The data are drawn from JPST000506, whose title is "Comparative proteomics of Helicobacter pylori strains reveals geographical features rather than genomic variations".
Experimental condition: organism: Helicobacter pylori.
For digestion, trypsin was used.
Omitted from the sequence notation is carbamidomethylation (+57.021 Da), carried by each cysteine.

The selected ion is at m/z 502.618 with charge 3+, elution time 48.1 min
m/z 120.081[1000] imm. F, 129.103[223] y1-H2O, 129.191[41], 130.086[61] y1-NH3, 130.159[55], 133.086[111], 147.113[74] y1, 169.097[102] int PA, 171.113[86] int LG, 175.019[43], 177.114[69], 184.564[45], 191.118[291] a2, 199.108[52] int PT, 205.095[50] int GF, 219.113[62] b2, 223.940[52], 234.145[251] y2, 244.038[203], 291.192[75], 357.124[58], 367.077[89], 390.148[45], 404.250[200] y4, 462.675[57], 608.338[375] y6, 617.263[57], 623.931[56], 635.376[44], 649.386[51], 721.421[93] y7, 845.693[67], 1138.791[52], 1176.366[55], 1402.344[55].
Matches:
* AFSPTPALLGFGISK [90%]
Formula: C72H112N16O19
Theoretical neutral mass: 1504.8290 Da
Matched intensity: 68%
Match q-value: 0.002
Protein: Tryptophan synthase alpha chain (trpA, P56141)
Location: 200-214
Organism: Helicobacter pylori
Order not shown by the fragments: A1-F2, S3-L8, G10-F11, G12-I13